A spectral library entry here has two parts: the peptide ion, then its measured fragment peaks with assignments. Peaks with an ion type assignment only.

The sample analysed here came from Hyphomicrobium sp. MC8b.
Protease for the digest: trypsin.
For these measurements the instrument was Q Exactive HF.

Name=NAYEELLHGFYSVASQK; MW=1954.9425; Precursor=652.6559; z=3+
mz & Abundance & assignment \\
136.076 & 100 & imm(Y) \\
147.113 & 21 & y1 \\
158.092 & 83 & a2 \\
169.061 & 5 & b2-NH3 \\
186.087 & 30 & b2 \\
195.087 & 7 & internal-HG \\
215.139 & 7 & internal-EL-CO \\
216.098 & 7 & internal-SQ \\
243.133 & 6 & internal-EL \\
251.151 & 7 & internal-LH \\
258.145 & 29 & y2-NH3 \\
259.091 & 6 & internal-EE \\
265.119 & 8 & internal-YE-CO \\
293.114 & 34 & internal-YE \\
342.155 & 9 & internal-HGF \\
349.149 & 20 & b3 \\
354.168 & 6 & internal-EEL-H2O \\
362.204 & 27 & y3 \\
372.178 & 6 & internal-EEL \\
422.154 & 23 & internal-YEE \\
433.240 & 28 & y4 \\
532.305 & 7 & y5 \\
562.278 & 21 & y10 2+ \\
619.338 & 9 & y6 \\
782.403 & 8 & y7 \\
929.463 & 6 & y8 \\
986.494 & 44 & y9 \\
1123.553 & 34 & y10 \\
$$$$
ID confidence: 0.99

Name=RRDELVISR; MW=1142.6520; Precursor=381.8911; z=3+
mz & Abundance & assignment \\
84.045 & 15 & imm(E-H2O) \\
86.097 & 100 & imm(L/I) \\
102.055 & 4 & imm(E) \\
112.087 & 22 & imm(R-NH3) \\
157.109 & 16 & b2 2+ \\
158.092 & 15 & y1-NH3 \\
175.119 & 45 & y1 \\
185.165 & 17 & internal-LV-CO \\
213.160 & 5 & internal-LV \\
214.622 & 82 & b3 2+ \\
243.133 & 15 & internal-EL \\
245.124 & 28 & y2-NH3 \\
262.151 & 22 & y2 \\
279.142 & 35 & b4 2+ \\
335.687 & 14 & b5 2+ \\
357.226 & 4 & y3-H2O \\
358.210 & 4 & y3-NH3 \\
375.234 & 48 & y3 \\
385.218 & 22 & b6 2+ \\
411.211 & 18 & b3-NH3 \\
474.303 & 27 & y4 \\
540.253 & 41 & b4-NH3 \\
587.384 & 14 & y5 \\
653.334 & 17 & b5-NH3 \\
716.424 & 12 & y6 \\
752.401 & 4 & b6-NH3 \\
$$$$
ID confidence: 0.99

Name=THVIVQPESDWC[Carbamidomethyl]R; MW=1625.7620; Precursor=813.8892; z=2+
mz & Abundance & assignment \\
158.092 & 1 & y1-NH3 \\
175.119 & 7 & y1 \\
185.164 & 2 & internal-VI-CO \\
209.140 & 4 & internal-HV-CO \\
211.119 & 5 & a2 \\
213.159 & 2 & internal-VI \\
221.103 & 6 & b2-H2O \\
228.133 & 2 & internal-VQ \\
237.135 & 5 & internal-HV \\
239.114 & 100 & b2 \\
318.123 & 1 & y2-NH3 \\
320.170 & 4 & b3-H2O \\
338.182 & 85 & b3 \\
350.218 & 4 & internal-HVI \\
423.271 & 4 & a4 \\
429.161 & 2 & internal-PESD \\
451.265 & 21 & b4 \\
504.202 & 1 & y3-NH3 \\
521.228 & 29 & y3 \\
532.327 & 1 & b5-H2O \\
550.335 & 8 & b5 \\
678.398 & 2 & b6 \\
723.288 & 8 & y5 \\
775.276 & 1 & internal-PESDWC[Carbamidomethyl] \\
932.354 & 4 & y7-NH3 \\
949.382 & 43 & y7 \\
1059.429 & 5 & y8-H2O \\
1060.418 & 16 & y8-NH3 \\
1077.437 & 14 & y8 \\
1176.511 & 38 & y9 \\
1272.568 & 2 & y10-NH3 \\
1289.595 & 44 & y10 \\
1388.667 & 31 & y11 \\
$$$$
ID confidence: 0.99